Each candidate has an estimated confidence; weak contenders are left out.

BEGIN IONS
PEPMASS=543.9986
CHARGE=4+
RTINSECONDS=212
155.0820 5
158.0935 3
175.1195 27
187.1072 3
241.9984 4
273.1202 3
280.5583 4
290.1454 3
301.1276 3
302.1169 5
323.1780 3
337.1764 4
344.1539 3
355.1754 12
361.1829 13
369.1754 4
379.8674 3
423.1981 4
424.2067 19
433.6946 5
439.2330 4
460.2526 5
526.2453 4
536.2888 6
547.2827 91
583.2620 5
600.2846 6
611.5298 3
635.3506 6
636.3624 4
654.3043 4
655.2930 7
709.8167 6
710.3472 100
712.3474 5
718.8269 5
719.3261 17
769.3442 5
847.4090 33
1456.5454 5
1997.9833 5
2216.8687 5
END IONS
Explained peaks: 175.1195 y1+ +R, 290.1454 y2+ +D, 361.1829 y3+ +A, 460.2526 y4+ +V, 547.2827 y5+ +S, 710.3472 y6+ +Y, 847.4090 y7+ +H, 424.2067 y7++, 654.3043 y12++, 718.8269 y13++ +E, 155.0820 b2+ +PG, 302.1169 b3+ +M[Oxidation], 600.2846 b6+ +GQL, 369.1754 b7++ +H, 433.6946 b8++ +E, 158.0935 y1-NH3+, 273.1202 y2-NH3+, 344.1539 y3-NH3+, 709.8167 y13-H2O++, 423.1981 b5-CH4SO+, 583.2620 b6-NH3+, 719.3261 b7-H2O+, 187.1072 internal SV, 301.1276 internal HY
Peptide candidates:
#1 PGM[Oxidation]GQLHEGSNTTHYSVADR (prob. 99%)
PTMs: oxidation on M3; Calculated monoisotopic mass: 2171.9654 Da; Precursor mass error: -0.1 ppm; Intensity explained: 81%; Bonds covered: 12 of 19

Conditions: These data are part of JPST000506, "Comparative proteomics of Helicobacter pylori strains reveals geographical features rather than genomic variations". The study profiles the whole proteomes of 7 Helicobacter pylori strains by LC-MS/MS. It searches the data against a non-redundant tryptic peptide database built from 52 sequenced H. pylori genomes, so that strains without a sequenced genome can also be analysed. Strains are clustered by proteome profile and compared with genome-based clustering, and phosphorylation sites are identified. The sample: organism: Helicobacter pylori. The proteins underwent trypsin digestion.